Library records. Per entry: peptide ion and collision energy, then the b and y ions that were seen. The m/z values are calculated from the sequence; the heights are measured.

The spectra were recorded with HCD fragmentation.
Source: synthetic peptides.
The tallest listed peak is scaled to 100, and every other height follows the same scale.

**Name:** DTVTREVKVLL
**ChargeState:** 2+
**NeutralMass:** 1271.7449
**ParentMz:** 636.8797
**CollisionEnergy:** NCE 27
132.102(2.0) y(1)
217.082(8.0) b(2)
245.186(33.0) y(2)
316.150(2.0) b(3)
344.254(5.0) y(3)
417.198(1.0) b(4)
465.256(10.0) b(8)++
472.349(6.0) y(4)
514.790(100.0) b(9)++
528.842(2.0) y(9)++
571.332(69.0) b(10)++
571.418(2.0) y(5)
573.299(3.0) b(5)
579.366(12.0) y(10)++
702.342(7.0) b(6)
801.410(40.0) b(7)
929.505(36.0) b(8)
957.609(2.0) y(8)
1028.573(19.0) b(9)

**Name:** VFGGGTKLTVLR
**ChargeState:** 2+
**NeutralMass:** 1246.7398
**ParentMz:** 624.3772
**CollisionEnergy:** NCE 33
175.119(17.0) y(1)
247.144(12.0) b(2)
288.203(5.0) y(2)
304.166(3.0) b(3)
361.187(1.0) b(4)
365.253(2.0) y(6)++
387.271(4.0) y(3)
444.287(4.0) y(8)++
472.798(15.0) y(9)++
488.319(13.0) y(4)
501.309(71.0) y(10)++
574.843(100.0) y(11)++
601.403(21.0) y(5)
729.498(13.0) y(6)
760.435(2.0) b(8)
830.546(6.0) y(7)
861.483(2.0) b(9)
887.567(6.0) y(8)
944.589(8.0) y(9)
1001.610(64.0) y(10)
1148.679(6.0) y(11)

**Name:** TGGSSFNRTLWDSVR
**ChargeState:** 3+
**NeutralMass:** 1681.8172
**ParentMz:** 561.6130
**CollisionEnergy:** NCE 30
159.076(28.0) b(2)
175.119(6.0) y(1)
216.098(9.0) b(3)
303.130(3.0) b(4)
331.666(1.0) y(5)++
361.219(18.0) y(3)
454.715(3.0) b(9)++
476.246(8.0) y(4)
516.783(3.0) y(8)++
573.804(10.0) y(9)++
647.339(21.0) y(10)++
662.326(20.0) y(5)
690.855(37.0) y(11)++
734.371(31.0) y(12)++
762.881(98.0) y(13)++
775.410(2.0) y(6)
791.392(100.0) y(14)++
876.457(3.0) y(7)
908.422(1.0) b(9)
1021.506(3.0) b(10)

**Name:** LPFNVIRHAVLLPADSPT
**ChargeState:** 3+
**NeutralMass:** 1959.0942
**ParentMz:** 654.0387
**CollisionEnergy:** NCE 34
120.066(4.0) y(1)
211.144(9.0) b(2)
217.118(100.0) y(2)
304.150(8.0) y(3)
358.213(2.0) b(3)
472.255(3.0) b(4)
489.288(4.0) b(8)++
524.806(25.0) b(9)++
571.324(2.0) b(5)
574.340(67.0) b(10)++
630.882(64.0) b(11)++
687.424(27.0) b(12)++
735.951(1.0) b(13)++
771.469(4.0) b(14)++
828.983(6.0) b(15)++
840.509(2.0) b(7)
872.499(3.0) b(16)++
1048.605(4.0) b(9)
1147.673(8.0) b(10)
1260.758(12.0) b(11)
1373.842(19.0) b(12)

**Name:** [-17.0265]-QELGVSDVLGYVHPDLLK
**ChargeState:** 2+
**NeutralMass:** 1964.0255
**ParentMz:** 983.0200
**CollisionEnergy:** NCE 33
147.113(10.0) y(1)
241.082(2.0) b(2)
260.197(8.0) y(2)
354.166(53.0) b(3)
373.281(9.0) y(3)
411.187(100.0) b(4)
488.308(6.0) y(4)
510.256(66.0) b(5)
521.290(2.0) y(9)++
577.832(3.0) y(10)++
585.361(71.0) y(5)
597.288(17.0) b(6)
627.366(3.0) y(11)++
684.880(1.0) y(12)++
712.315(13.0) b(7)
722.420(31.0) y(6)
728.396(4.0) y(13)++
806.441(2.0) y(15)++
811.383(10.0) b(8)
821.488(14.0) y(7)
862.983(1.0) y(16)++
924.467(3.0) b(9)
981.489(4.0) b(10)
984.551(10.0) y(8)
1041.573(50.0) y(9)
1144.552(1.0) b(11)
1154.657(37.0) y(10)
1253.725(13.0) y(11)
1368.752(10.0) y(12)
1380.679(4.0) b(13)
1455.784(29.0) y(13)
1554.853(1.0) y(14)
1592.759(3.0) b(15)
1611.874(2.0) y(15)
1705.843(1.0) b(16)

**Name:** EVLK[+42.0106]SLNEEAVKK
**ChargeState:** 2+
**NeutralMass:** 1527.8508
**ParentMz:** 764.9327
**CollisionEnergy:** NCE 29
147.113(8.0) y(1)
229.118(32.0) b(2)
275.208(18.0) y(2)
342.202(7.0) b(3)
374.276(7.0) y(3)
445.313(9.0) y(4)
512.308(9.0) b(4)
574.356(10.0) y(5)
594.335(38.0) y(10)++
599.340(3.0) b(5)
650.877(67.0) y(11)++
700.411(5.0) y(12)++
703.398(6.0) y(6)
817.441(24.0) y(7)
930.525(19.0) y(8)
1017.557(100.0) y(9)
1187.663(37.0) y(10)
1254.658(2.0) b(11)
1300.747(23.0) y(11)